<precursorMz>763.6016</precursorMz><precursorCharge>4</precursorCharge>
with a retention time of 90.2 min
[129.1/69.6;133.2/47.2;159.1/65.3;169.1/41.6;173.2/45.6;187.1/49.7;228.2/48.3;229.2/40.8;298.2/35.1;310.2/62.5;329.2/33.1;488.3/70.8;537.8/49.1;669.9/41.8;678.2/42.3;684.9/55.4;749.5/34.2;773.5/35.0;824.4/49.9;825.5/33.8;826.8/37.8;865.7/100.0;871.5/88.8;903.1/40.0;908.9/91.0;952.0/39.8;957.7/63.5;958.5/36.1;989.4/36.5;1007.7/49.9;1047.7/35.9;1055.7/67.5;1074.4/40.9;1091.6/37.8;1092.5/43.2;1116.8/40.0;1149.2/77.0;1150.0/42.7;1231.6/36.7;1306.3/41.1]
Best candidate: (ac)-VSVINTVDTSHEDMIHDAQMDYYGIR
P(correct): 0.90
Formula: C130H199N35O46S2 | Calculated mass: 3050.3750 Da | Matched intensity: 19% | Cleavages seen: 7 of 25 | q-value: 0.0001 | Neutral mass: 3050.377 Da | Order not fixed by the main ion series: V1-V3, N5-V7, T9-I15, D17-A18, Q19-R26
Identified fragments:
b18(3+) 669.9
y11(2+) 684.9
y23(3+) 908.9
y18(2+) 1091.6
y19(2+) 1149.2
y10 1231.6
y22(2+) 1306.3

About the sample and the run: The sample was taken from Xenopus laevis. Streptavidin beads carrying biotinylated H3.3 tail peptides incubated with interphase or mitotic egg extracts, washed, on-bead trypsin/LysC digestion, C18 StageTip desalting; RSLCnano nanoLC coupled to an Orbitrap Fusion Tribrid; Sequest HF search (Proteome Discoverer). Protein digestion was performed with trypsin. Fragmentation = HCD. Fragment m/z values are accurate only to about 0.5.